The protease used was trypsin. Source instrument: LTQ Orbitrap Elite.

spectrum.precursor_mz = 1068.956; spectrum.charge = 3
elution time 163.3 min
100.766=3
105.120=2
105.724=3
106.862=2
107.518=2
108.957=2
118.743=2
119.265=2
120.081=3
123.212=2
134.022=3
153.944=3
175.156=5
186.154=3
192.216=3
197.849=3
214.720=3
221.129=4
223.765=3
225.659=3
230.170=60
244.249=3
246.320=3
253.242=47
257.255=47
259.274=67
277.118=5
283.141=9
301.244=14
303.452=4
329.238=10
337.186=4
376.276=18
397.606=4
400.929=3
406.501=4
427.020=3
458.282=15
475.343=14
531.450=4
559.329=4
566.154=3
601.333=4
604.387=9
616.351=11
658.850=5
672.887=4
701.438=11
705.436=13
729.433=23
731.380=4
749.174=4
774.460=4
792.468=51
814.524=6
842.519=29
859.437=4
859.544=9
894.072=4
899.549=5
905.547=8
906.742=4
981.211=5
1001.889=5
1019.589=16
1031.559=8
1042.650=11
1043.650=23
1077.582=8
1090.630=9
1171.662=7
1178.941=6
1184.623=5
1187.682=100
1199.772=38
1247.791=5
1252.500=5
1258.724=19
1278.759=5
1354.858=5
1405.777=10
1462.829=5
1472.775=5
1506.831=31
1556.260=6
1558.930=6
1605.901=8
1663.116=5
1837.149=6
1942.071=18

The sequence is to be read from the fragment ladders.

The precursor's neutral mass is 3203.846 Da, given m/z 1068.956 and charge 3+.

y ladder (C-terminus first), start = water + proton (19.018):
y1 376.276: +357.258 = K(+229.16)
y2 475.343: +99.067 = V
y3 604.387: +129.044 = E
y4 705.436: +101.049 = T
y5 792.468: +87.032 = S
y6 905.547: +113.079 = L/I
y7 1019.589: +114.042 = N
y8 1090.630: +71.041 = A
y9 1187.682: +97.052 = P
y10 1258.724: +71.042 = A
y11 1405.777: +147.053 = F
y12 1506.831: +101.054 = T
y13 1605.901: +99.070 = V
The last y ion falls 1598.95 short of MH+, which corresponds to a gap, left open

Starting from a proton (1.007), the b series reads from the N-terminus:
b1 329.238: +328.231 = V with the terminal +229.16
b2 458.282: +129.044 = E
b3 559.329: +101.047 = T
b4 616.351: +57.022 = G
b5 729.433: +113.082 = L/I
b6 842.519: +113.086 = L/I
b7 1199.772: +357.253 = K(+229.16)

b 1199.772 plus y 1605.901 differs from the neutral mass plus two protons by 400.19 = a gap, left open

Reading, N- to C-terminus: (+229.16)-VETGLLK(+229.16)<gap 400.19>VTFAPANLSTEVK(+229.16) (unresolved stretches are given as masses). L is written for L/I.

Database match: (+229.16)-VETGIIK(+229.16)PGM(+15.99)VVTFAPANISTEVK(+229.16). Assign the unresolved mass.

400.19: PGM(+15.99)V, 400.178 by calculation
Calculated mass 3203.845 Da; observed 3203.846 Da.

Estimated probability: 98%
Peak labels: y1 376.276 | y2 475.343 | y3 604.387 | y4 705.436 | y5 792.468 | y6 905.547 | y7 1019.589 | y8 1090.630 | y9 1187.682 | y10 1258.724 | y11 1405.777 | y12 1506.831 | y13 1605.901 | b1 329.238 | b2 458.282 | b3 559.329 | b4 616.351 | b5 729.433 | b6 842.519 | b7 1199.772 | y5-H2O 774.460 | y17-CH4SO 1942.071 | a1 301.244 | a5 701.438 | a6 814.524 | internal-PAN 283.141 | immonium F 120.081 | cleaved tag 230.170